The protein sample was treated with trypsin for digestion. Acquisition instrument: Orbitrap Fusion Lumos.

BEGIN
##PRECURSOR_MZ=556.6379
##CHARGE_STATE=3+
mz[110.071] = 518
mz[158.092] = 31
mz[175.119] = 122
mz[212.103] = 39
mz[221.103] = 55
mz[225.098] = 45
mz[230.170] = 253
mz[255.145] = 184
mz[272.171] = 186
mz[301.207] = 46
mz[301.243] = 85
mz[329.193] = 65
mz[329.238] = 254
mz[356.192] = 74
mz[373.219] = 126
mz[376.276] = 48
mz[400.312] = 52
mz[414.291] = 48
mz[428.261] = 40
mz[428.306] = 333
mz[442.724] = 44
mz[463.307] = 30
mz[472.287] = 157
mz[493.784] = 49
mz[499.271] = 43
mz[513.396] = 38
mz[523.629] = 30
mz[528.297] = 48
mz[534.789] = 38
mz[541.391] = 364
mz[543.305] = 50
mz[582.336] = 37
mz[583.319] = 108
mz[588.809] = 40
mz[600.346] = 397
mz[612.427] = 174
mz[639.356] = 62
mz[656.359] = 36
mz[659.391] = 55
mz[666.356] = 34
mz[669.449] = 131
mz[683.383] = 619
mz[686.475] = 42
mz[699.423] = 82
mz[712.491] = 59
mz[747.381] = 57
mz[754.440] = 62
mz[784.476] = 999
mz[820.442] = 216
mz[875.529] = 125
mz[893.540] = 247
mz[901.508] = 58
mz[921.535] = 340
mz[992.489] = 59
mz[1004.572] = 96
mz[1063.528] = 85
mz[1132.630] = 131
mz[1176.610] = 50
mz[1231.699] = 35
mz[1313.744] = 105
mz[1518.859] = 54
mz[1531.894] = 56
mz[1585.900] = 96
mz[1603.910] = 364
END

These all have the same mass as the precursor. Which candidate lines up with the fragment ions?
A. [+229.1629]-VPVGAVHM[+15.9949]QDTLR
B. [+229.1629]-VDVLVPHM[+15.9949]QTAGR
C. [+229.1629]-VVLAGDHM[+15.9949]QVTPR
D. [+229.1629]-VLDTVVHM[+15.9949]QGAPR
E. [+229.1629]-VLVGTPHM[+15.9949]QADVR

[+229.1629]-VVLAGDHM[+15.9949]QVTPR, candidate C. Series b and y, matched ions: 2 for A, 3 for B, 15 for C, 4 for D and 3 for E.

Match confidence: 0.90
Fragment ions:
  110.07 Imm-H
  158.09 y(1)-NH3
  175.12 y(1)
  230.17 cleaved tag
  255.15 y(2)-NH3
  272.17 y(2)
  301.24 a(1)
  329.24 b(1)
  356.19 y(3)-NH3
  373.22 y(3)
  400.31 a(2)
  428.31 b(2)
  442.72 y(7)++
  472.29 y(4)
  513.40 a(3)
  534.79 b(8)++
  541.39 b(3)
  582.34 y(5)-H2O
  583.32 y(5)-NH3
  600.35 y(5)
  612.43 b(4)
  669.45 b(5)
  683.38 y(6)-CH4SO
  747.38 y(6)
  784.48 b(6)
  820.44 y(7)-CH4SO
  893.54 a(7)
  921.54 b(7)
  992.49 y(9)-CH4SO
  1004.57 b(8)-CH4SO
  1063.53 y(10)-CH4SO
  1132.63 b(9)-CH4SO
  1176.61 y(11)-CH4SO
  1231.70 b(10)-CH4SO